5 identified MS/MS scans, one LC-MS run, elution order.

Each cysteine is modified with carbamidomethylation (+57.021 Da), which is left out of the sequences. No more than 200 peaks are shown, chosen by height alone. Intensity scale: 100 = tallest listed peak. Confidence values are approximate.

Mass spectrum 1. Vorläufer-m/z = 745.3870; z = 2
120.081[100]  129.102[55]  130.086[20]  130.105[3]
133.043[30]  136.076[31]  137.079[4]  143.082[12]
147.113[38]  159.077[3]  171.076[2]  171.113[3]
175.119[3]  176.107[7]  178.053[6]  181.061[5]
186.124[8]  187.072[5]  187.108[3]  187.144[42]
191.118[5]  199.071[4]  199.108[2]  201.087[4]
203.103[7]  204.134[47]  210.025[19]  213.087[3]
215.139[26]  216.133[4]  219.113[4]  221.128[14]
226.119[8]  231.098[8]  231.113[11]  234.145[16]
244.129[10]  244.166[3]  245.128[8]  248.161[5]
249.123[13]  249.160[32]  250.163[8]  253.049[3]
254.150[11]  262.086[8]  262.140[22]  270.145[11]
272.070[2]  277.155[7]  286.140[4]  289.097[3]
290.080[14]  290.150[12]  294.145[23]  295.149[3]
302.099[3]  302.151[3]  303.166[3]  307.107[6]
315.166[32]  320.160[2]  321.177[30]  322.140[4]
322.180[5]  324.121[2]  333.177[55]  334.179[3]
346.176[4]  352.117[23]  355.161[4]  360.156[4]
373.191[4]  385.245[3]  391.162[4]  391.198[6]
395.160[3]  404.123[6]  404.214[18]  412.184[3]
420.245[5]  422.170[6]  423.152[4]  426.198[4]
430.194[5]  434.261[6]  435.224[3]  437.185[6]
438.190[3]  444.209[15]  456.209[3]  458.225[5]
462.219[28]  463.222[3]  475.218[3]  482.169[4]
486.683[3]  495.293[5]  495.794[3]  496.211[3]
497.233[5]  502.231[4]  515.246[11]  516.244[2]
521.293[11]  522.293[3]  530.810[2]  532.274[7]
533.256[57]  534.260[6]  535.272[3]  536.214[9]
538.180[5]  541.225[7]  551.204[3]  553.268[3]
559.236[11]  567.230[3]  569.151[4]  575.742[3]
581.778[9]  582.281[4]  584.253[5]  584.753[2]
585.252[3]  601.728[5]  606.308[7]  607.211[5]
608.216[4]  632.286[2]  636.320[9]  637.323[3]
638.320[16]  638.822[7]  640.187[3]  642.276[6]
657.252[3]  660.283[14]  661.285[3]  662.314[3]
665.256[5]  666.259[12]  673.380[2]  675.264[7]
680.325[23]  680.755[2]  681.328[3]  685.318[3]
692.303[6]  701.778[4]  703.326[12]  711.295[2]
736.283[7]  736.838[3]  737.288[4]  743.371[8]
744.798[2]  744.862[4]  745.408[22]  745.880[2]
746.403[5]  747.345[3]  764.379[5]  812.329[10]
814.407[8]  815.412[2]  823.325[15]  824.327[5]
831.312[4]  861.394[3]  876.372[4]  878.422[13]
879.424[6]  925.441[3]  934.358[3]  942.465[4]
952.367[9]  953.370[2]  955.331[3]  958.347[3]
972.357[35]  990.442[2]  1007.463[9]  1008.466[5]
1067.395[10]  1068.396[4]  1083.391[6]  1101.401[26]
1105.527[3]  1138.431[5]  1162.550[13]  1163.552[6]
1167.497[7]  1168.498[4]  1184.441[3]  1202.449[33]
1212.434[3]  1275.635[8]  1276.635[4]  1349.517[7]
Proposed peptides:
#1 TIIGYQAHADTATK: 0.99
Mods: none
Formula: C65H104N18O22
Monoisotopic mass: 1488.7573 Da
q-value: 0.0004
From protein: Eukaryotic translation initiation factor 4E type 1B (EIF4E1B, A6NMX2)
Residues: 218-231
Peak assignments: y1-H2O (129.102); a2 (187.144); y1 (147.113); imm(Y) (136.076); b2 (215.139); y1-NH3 (130.086); y12++ (638.320); y11 (1162.550); y11++ (581.778); y8 (814.407); y7 (743.371); y12 (1275.635); y12++ 13C (638.822); y6 (606.308); y11 13C (1163.552); y4 (420.245); y2 (248.161); y11++ 13C (582.281); y12 13C (1276.635); imm(Y) 13C (137.079); y9 (942.465); b4 (385.245); y10 (1105.527); y9-NH3 (925.441); y5 (535.272); y10++ (553.268); y1-H2O 13C (130.105); y8 13C (815.412)

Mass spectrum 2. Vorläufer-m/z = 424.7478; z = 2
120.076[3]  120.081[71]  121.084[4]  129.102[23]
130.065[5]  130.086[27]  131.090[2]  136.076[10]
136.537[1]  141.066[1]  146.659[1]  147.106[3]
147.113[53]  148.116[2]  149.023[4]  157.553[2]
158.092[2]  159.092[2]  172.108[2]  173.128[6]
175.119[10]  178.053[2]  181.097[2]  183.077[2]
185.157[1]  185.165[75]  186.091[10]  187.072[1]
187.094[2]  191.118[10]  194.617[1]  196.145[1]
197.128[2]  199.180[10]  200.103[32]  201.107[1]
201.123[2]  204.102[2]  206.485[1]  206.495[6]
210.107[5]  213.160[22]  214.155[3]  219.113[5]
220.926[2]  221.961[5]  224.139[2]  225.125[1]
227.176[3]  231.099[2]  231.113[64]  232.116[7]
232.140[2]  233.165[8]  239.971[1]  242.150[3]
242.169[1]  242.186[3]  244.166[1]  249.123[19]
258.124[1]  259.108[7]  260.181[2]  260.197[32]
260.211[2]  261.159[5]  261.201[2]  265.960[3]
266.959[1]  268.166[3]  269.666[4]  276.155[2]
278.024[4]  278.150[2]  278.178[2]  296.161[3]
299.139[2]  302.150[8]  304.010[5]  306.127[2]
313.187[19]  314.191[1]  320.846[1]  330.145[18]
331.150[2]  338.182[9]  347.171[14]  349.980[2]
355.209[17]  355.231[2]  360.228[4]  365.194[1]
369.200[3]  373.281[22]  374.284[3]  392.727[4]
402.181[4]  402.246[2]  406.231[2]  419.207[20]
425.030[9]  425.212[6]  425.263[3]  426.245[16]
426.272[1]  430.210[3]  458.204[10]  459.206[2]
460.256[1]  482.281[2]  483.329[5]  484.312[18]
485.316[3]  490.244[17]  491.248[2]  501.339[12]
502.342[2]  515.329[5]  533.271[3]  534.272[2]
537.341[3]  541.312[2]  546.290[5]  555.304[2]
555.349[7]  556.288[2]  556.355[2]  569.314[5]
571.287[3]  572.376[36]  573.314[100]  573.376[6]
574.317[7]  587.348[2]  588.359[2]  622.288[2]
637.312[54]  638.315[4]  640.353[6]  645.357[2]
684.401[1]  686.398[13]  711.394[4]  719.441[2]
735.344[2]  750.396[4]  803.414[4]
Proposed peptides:
#1 EFAQIIK: 0.99
Mods: none
Formula: C40H65N9O11
Monoisotopic mass: 847.4804 Da
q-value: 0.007
Peak assignments: imm(F) (120.081); y1 (147.113); y5 (572.376); y2 (260.197); y1-NH3 (130.086); y1-H2O (129.102); y3 (373.281); a2 (249.123); internal AQI (313.187); b3-H2O (330.145); y4-NH3 (484.312); internal FAQ (347.171); y4 (501.339); b4-H2O (458.204); b2-H2O (259.108); y5-NH3 (555.349); y5 13C (573.376); y4-H2O (483.329); imm(F) 13C (121.084); y6++ (360.228); y4-NH3 13C (485.316); b5-H2O (571.287); y3 13C (374.284); y2-H2O (242.186); y5-NH3 13C (556.355); y2 13C (261.201); b4-H2O 13C (459.206); y4 13C (502.342); internal QII (355.231); y6 (719.441); b3-H2O 13C (331.150); y1-NH3 13C (131.090); y5-NH3++ (278.178); y1 13C (148.116); internal AQII (426.272); internal AQI 13C (314.191); internal FAQI (460.256)

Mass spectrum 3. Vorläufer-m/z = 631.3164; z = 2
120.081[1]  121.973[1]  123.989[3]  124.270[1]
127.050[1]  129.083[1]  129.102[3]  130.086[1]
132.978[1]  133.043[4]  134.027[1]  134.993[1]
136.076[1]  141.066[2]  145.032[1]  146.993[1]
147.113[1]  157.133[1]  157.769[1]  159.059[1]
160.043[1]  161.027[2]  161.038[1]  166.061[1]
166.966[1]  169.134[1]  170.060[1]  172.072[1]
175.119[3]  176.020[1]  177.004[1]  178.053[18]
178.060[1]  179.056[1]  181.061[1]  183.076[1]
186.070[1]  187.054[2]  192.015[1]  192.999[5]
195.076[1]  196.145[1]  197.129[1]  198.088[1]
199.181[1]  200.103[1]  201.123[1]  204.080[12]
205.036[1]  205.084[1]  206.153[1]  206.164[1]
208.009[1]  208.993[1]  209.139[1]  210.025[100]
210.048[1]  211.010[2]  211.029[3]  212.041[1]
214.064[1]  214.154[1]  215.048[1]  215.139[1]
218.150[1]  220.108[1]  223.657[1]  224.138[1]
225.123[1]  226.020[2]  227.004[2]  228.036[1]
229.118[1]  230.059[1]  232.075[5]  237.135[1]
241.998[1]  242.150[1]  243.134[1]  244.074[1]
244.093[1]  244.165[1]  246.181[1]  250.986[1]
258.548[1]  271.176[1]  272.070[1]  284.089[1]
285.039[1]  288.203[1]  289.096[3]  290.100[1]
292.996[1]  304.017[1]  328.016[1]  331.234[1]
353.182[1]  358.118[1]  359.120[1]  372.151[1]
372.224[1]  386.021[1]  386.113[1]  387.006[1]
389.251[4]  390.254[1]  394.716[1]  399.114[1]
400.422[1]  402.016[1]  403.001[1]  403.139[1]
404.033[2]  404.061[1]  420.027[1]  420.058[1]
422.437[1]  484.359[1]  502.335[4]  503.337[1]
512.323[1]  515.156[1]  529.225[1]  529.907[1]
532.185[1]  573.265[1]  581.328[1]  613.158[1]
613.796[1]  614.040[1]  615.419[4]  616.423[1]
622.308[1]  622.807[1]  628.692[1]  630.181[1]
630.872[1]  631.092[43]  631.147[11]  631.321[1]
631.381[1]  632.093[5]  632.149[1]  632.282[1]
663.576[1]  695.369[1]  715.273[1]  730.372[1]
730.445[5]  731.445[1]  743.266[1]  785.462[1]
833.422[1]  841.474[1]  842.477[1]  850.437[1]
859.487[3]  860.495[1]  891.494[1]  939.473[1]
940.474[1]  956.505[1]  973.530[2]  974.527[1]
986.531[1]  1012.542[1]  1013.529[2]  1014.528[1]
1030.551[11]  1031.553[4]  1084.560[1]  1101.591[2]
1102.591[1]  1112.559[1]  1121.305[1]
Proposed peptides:
#1 CAGNEDIITLR: 0.99
Mods: only the fixed ones
Formula: C51H88N16O19S
Monoisotopic mass: 1260.6132 Da
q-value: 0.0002
From protein: Proliferating cell nuclear antigen (PCNA, P12004)
Residues: 81-91
Peak assignments: a2 (204.080); y9 (1030.551); b2 (232.075); y6 (730.445); y3 (389.251); a1 (133.043); y4 (502.335); y5 (615.419); y9 13C (1031.553); y7 (859.487); y1 (175.119); b3 (289.096); y8 (973.530); y10 (1101.591); y9-NH3 (1013.529); y7 13C (860.495); y5 13C (616.423); y6 13C (731.445); y2 (288.203); y7-H2O (841.474); y10 13C (1102.591); b5-NH3 (515.156); precursor-H2O++ (622.308); precursor-H2O++ 13C (622.807); b4 (403.139); y3-NH3 (372.224); y8 13C (974.527); y4 13C (503.337); y3 13C (390.254); y9-H2O (1012.542); a2 13C (205.084); b4-NH3 (386.113); y8-NH3 (956.505); b5 (532.185); b7-NH3 (743.266); y2-NH3 (271.176); y9-NH3 13C (1014.528); b3 13C (290.100); b2-H2O (214.064); y10-NH3 (1084.560); y7-H2O 13C (842.477); internal NED (359.120); internal AGNE (372.151)

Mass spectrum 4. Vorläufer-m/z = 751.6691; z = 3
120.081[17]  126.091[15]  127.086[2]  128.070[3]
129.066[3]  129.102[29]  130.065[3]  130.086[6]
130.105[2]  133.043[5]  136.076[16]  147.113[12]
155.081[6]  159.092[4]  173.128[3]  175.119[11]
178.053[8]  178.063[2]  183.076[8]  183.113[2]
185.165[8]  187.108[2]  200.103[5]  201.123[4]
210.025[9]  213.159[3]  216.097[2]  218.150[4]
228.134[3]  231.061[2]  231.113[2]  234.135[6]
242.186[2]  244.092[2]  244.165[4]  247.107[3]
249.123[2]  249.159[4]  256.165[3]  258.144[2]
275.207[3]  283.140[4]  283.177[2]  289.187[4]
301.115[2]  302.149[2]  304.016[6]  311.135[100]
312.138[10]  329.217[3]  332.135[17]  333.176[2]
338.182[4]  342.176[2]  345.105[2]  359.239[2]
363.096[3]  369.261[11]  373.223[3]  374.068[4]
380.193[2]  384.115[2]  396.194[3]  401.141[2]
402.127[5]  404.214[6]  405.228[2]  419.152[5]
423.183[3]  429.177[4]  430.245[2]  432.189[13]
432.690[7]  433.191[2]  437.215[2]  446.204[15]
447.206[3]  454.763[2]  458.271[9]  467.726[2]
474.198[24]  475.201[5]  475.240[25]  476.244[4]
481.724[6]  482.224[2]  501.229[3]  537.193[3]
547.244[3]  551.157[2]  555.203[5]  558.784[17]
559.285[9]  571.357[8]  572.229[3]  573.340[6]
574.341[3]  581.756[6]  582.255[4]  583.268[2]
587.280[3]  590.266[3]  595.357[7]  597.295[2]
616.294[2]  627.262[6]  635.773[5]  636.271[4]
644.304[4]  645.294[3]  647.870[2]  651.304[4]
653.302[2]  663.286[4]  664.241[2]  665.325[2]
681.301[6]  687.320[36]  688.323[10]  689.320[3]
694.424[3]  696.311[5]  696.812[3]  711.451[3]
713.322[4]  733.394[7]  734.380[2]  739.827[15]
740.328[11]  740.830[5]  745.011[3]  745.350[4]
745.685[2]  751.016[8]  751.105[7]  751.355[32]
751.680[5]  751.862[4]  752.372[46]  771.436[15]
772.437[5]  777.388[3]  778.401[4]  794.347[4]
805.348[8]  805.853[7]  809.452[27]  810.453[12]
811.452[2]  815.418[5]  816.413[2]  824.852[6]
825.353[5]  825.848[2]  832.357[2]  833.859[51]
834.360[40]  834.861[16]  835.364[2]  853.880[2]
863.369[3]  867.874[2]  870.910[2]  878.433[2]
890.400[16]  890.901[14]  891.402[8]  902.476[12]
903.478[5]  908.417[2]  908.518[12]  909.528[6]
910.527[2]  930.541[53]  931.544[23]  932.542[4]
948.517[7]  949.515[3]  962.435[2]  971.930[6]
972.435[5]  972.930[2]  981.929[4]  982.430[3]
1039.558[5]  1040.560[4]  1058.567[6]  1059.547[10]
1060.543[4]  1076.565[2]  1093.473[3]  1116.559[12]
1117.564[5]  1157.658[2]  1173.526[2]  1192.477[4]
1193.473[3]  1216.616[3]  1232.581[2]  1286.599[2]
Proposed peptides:
#1 [-17.0265]-QAQYLGMSCDGPFKPDHYR: 0.99
Mods: cyclisation to pyroglutamate on the N-terminus
Formula: C99H141N27O30S2
Monoisotopic mass: 2251.9779 Da
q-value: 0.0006
From protein: Adenosylhomocysteinase (AHCY, P23526)
Residues: 413-431
Peak assignments: b3 (311.135); y14++ (833.859); y14++ 13C (834.360); y5 (687.320); y3 (475.240); b4 (474.198); y9++ (558.784); imm(F) (120.081); y14++ 13C2 (834.861); imm(Y) (136.076); y15++ (890.400); a4 (446.204); y12++ (739.827); y15++ 13C (890.901); y9 (1116.559); y12++ 13C (740.328); y1 (175.119); y5 13C (688.323); b3 13C (312.138); y8 (1059.547); a5 (559.285); y13++ (805.348); b2 (183.076); y15++ 13C2 (891.402); y13++ 13C (805.853); y16++ (971.930); a2 (155.081); y14-H2O++ (824.852); y11++ (696.311); y6 (815.418); y14-H2O++ 13C (825.353); imm(C(cam)) (133.043); internal AQ (200.103); y9 13C (1117.564); b4 13C (475.201); y16++ 13C (972.435); y12++ 13C2 (740.830); y8 13C (1060.543); y3 13C (476.244); a3 (283.140); b6 (644.304); y2 (338.182); y4 (590.266); b5 (587.280); internal PFK (373.223); a4 13C (447.206); y5 13C2 (689.320); internal SCD (363.096); y11++ 13C (696.812); internal GPF (302.149); y16++ 13C2 (972.930); y14-H2O++ 13C2 (825.848); y10++ (616.294); internal GPFK (430.245); y14++ 13C3 (835.364)

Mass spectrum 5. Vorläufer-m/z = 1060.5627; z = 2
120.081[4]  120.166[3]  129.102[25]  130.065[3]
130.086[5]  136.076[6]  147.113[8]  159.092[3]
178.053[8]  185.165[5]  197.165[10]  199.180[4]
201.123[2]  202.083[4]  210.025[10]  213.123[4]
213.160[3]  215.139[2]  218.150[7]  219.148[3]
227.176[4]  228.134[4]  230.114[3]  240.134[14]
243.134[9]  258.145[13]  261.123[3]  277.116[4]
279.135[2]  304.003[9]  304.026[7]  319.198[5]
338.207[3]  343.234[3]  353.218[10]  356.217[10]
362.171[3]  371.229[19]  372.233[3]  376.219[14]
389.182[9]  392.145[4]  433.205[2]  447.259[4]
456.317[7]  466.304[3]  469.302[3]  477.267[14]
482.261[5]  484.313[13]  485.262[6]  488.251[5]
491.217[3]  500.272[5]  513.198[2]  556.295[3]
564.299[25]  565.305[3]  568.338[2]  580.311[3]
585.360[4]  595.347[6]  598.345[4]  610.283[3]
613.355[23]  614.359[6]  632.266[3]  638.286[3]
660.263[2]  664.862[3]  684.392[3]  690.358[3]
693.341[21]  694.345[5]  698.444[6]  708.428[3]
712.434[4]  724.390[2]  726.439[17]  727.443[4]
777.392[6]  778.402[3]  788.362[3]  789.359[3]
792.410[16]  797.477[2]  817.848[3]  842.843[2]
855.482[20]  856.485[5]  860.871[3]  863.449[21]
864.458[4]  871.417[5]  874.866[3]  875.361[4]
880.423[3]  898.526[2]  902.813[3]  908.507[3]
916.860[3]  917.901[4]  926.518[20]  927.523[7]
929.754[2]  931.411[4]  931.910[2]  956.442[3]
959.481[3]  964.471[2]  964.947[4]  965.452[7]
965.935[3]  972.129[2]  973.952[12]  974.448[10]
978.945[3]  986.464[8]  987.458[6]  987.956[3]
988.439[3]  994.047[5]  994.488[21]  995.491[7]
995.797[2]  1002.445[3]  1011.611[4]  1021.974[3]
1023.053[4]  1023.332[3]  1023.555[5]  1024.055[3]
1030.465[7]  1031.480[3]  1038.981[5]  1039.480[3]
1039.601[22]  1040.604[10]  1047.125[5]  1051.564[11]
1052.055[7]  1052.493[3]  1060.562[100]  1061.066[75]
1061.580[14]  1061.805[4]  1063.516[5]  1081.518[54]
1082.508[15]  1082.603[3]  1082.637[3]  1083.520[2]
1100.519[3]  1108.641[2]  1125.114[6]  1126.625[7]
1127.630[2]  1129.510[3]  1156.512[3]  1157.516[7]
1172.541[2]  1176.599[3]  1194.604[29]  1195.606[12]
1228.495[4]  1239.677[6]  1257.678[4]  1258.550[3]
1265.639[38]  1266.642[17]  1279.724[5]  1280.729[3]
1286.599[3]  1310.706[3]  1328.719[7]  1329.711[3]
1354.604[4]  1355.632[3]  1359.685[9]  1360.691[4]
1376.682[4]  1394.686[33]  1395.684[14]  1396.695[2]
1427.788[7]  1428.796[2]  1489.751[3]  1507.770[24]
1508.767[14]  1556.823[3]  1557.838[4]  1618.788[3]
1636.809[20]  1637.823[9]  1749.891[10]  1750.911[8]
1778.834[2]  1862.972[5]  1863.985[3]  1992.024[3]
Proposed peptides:
#1 KELLELEALSMAVESTGTAK: 0.99
Mods: none
Formula: C91H158N22O33S
Monoisotopic mass: 2119.1082 Da
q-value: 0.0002
From protein: Major vault protein (MVP, Q14764)
Residues: 704-723
Peak assignments: precursor++ (1060.562); precursor++ 13C (1061.066); y11 (1081.518); y13 (1265.639); y14 (1394.686); y12 (1194.604); y6 (564.299); y1-H2O (129.102); y15 (1507.770); b5 (613.355); b9 (1039.601); y7 (693.341); y10 (994.488); y9 (863.449); b8 (926.518); b7 (855.482); y16 (1636.809); b3 (371.229); b6 (726.439); y13 13C (1266.642); y8 (792.410); y15 13C (1508.767); y4 (376.219); b2-H2O (240.134); y5 (477.267); y14 13C (1395.684); b4 (484.313); b2 (258.145); y12 13C (1195.606); precursor-H2O++ (1051.564); b3-H2O (353.218); y17 (1749.891); internal ELL (356.217); b9 13C (1040.604); y16 13C (1637.823); internal EL (243.134); internal SMAV (389.182); y1 (147.113); a4 (456.317); y2 (218.150); b12 (1328.719); b10 (1126.625); y10 13C (995.491); b8 13C (927.523); b13 (1427.788); b5 13C (614.359); b5-H2O (595.347); internal ELLE (485.262); a6 (698.444); b7 13C (856.485); y18 (1862.972); y7 13C (694.345); y3 (319.198); y1-NH3 (130.086); y11-H2O (1063.516); internal LL-CO (199.180); internal LL (227.176); a5 (585.360); y14-H2O (1376.682); b6 13C (727.443); b14 13C (1557.838); a9 (1011.611); y9 13C (864.458); b11 (1257.678); b12++ (664.862); y19 (1992.024); internal LLEL (469.302); b4-H2O (466.304); b14 (1556.823); internal GTA (230.114); y15-H2O (1489.751); y6 13C (565.305); b12-H2O (1310.706); b12 13C (1329.711); internal ELL-H2O (338.207); a3 (343.234); b8-H2O (908.507); y18 13C (1863.985); y12-H2O (1176.599); y16-H2O (1618.788); b6-H2O (708.428); b3 13C (372.233); b10 13C (1127.630); internal EL-CO (215.139); y14 13C2 (1396.695); y2-NH3 (201.123); b13 13C (1428.796); a8 (898.526)

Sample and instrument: The sample under study is from Homo sapiens. Single-cell label-free proteomics compared human oocytes at the germinal vesicle (immature) stage with metaphase II oocytes matured in vitro or in vivo, to describe protein changes during maturation and heterogeneity of in vitro matured oocytes. Several oocytes were often taken from the same donor. Experimental condition: material: oocyte (single cell); time: metaphase II; treatment: in vivo maturation. The protease used was trypsin. MS/MS on Q Exactive HF, fragmentation by HCD.